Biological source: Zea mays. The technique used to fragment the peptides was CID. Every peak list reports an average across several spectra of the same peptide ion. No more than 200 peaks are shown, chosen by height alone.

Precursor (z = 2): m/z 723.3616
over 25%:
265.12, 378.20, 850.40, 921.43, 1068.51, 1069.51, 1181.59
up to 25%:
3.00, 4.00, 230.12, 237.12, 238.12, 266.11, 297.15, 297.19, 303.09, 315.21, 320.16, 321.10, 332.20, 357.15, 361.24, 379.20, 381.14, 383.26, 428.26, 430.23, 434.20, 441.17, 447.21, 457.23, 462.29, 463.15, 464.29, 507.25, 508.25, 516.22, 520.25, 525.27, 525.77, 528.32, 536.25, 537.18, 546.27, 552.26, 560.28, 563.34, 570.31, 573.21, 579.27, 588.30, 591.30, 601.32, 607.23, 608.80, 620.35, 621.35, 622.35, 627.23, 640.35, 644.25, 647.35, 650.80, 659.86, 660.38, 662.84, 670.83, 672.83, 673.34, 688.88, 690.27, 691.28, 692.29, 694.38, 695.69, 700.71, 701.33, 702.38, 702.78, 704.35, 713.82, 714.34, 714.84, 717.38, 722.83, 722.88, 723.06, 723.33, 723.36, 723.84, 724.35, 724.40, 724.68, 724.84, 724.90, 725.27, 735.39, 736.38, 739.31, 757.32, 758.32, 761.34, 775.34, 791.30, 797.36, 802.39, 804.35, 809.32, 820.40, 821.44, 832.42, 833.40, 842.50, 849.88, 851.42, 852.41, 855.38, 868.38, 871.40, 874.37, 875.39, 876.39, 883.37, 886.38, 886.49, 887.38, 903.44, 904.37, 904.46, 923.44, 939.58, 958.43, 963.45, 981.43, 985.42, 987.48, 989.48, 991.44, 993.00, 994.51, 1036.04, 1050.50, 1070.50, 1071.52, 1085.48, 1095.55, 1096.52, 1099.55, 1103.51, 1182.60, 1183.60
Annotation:
361.24,y3
462.29,y4
563.34,y5
620.35,y6
735.39,y7
850.40,y8
921.43,y9
1068.51,y10
1181.59,y11
591.30,y11²⁺
672.83,y12²⁺
265.12,b2
378.20,b3
525.27,b4
883.37,b8
1085.48,b10
717.38,y7-H2O
903.44,y9-H2O
1050.50,y10-H2O
507.25,b4-H2O
237.12,a2
855.38,a8
714.34,p-H2O²⁺
714.84,p-NH3²⁺
723.36,p²⁺
332.20,internal-IFA
447.21,internal-IFAD
266.11,b2 13C
379.20,b3 13C
621.35,y6 13C
622.35,y6 13C2
673.34,y12²⁺ 13C
736.38,y7 13C
851.42,y8 13C
852.41,y8 13C2
1069.51,y10 13C
1070.50,y10 13C2
1071.52,y10 13C3
1182.60,y11 13C
1183.60,y11 13C2
Shortlist:
1. TYIFADDGTTTIK	99%
Monoisotopic mass: 1444.7086 Da; Intensity explained: 57%; Bond coverage: 10 of 12